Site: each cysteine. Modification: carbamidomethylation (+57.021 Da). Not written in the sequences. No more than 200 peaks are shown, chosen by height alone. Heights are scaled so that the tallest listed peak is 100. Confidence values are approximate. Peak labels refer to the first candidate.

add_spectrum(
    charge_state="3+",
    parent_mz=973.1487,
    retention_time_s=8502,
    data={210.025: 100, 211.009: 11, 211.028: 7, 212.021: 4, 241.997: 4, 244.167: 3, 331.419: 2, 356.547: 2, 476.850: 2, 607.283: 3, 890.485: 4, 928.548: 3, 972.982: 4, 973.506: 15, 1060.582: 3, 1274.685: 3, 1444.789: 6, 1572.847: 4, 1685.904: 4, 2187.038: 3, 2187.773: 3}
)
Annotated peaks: 890.485 [y8], 1060.582 [y10 +AV], 1274.685 [y12 +VD], 1444.789 [y14 +GI], 1572.847 [y15 +Q], 1685.904 [y16 +L]
Candidate: AMYDTTSYEAVLQGIVDAVAKGQLDMK
Certainty: 60%
Competing matches: none of these (confidence 40%)

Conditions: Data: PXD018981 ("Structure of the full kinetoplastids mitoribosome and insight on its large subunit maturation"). Organisms in this study: Leishmania tarentolae and Trypanosoma cruzi cruzi. Proteins were digested with trypsin. Measurements were performed with Q Exactive as the instrument.